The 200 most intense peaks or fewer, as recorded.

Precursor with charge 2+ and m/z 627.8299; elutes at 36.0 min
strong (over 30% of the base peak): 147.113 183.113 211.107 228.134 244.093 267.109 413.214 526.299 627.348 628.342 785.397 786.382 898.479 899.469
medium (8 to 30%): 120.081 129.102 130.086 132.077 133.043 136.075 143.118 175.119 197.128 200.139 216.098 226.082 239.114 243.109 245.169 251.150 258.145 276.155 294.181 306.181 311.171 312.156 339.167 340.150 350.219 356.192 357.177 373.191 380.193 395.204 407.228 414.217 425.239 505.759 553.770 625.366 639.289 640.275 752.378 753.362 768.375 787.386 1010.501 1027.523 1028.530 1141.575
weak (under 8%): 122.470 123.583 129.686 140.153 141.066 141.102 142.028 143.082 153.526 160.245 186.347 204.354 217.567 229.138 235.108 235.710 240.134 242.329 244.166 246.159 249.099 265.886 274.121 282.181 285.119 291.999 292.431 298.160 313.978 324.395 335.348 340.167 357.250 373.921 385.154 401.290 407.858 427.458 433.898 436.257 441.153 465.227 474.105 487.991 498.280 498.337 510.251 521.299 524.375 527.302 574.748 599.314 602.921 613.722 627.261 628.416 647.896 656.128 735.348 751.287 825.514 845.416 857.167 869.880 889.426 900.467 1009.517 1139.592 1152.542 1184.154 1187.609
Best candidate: LNQ[Deamidated]LC[Carbamidomethyl]VLHEK
Probability: 0.99
Modified residues: deamidation on Q3 and carbamidomethylation on C5 | Elemental formula: C54H91N15O17S | Calculated mass: 1253.6438 Da | Mass error: +1.1 ppm | Matched intensity: 49% | Backbone bonds with an ion: 9 of 9 | Taxon: Homo sapiens | Residues whose order the peaks leave open: none
Fragment ions: {"129.10": "y1-18", "130.09": "y1-17", "133.04": "imm(C(cam))", "147.11": "y1", "200.14": "a2", "211.11": "b2-17", "216.10": "internal NQ[Deamidated]-28", "228.13": "b2", "229.14": "b2 isotope", "239.11": "internal HE-28", "244.09": "internal NQ[Deamidated]", "249.10": "internal HE-18", "251.15": "internal LH", "258.15": "y2-18", "267.11": "internal HE", "274.12": "internal LC[Carbamidomethyl]", "276.16": "y2", "339.17": "b3-18", "340.15": "b3-17", "340.17": "b3-18 isotope", "350.22": "internal VLH", "357.18": "b3", "373.19": "internal LC[Carbamidomethyl]V", "380.19": "internal LHE", "395.20": "y3-18", "413.21": "y3", "414.22": "y3 isotope", "510.25": "internal C[Carbamidomethyl]VLH", "526.30": "y4", "527.30": "y4 isotope", "625.37": "y5", "768.38": "y6-17", "785.40": "y6", "898.48": "y7", "1009.52": "y8-18", "1010.50": "y8-17", "1027.52": "y8", "1028.53": "y8 isotope", "1141.58": "y9"}

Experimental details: Organism(s): Homo sapiens. Precursors were fragmented using HCD.